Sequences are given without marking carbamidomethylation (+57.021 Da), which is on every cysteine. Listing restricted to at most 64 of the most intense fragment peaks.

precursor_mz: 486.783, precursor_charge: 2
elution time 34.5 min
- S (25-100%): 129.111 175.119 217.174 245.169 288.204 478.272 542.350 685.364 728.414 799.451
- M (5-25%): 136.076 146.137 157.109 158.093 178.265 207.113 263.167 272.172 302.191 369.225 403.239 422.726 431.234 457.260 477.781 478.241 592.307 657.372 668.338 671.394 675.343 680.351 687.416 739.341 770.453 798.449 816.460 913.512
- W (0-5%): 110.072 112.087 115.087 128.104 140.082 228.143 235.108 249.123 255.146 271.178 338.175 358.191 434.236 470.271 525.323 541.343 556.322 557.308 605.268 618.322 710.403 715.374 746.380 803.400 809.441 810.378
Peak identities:
* 175.119 = y1
* 288.204 = y2
* 687.416 = y6
* 816.460 = y7
* 470.271 = b4
* 557.308 = b5
* 685.364 = b6
* 798.449 = b7
* 157.109 = y1-H2O
* 158.093 = y1-NH3
* 271.178 = y2-NH3
* 668.338 = b6-NH3
* 657.372 = a6
* 770.453 = a7
* 477.781 = p-H2O(2+)
* 478.272 = p-NH3(2+)
* 112.087 = immonium R-NH3
ID: RQ[Deamidated]AISQIR
Estimated probability: 98%
Other possibilities: none found
PTMs: deamidation on Q2 | Share of listed intensity explained: 28% | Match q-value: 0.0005

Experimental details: The sample under study is from Rhizobium etli CFN 42. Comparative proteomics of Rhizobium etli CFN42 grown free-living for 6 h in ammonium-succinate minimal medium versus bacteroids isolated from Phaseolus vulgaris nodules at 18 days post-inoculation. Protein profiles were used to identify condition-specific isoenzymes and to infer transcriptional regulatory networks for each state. Sample details: strain: CFN42; material: free-living cells; setting: free-living culture; time: 6 h growth; medium: minimal medium with ammonium chloride and succinate. The proteins had been digested by trypsin. The fragmentation method was HCD, and the measurements were made on LTQ.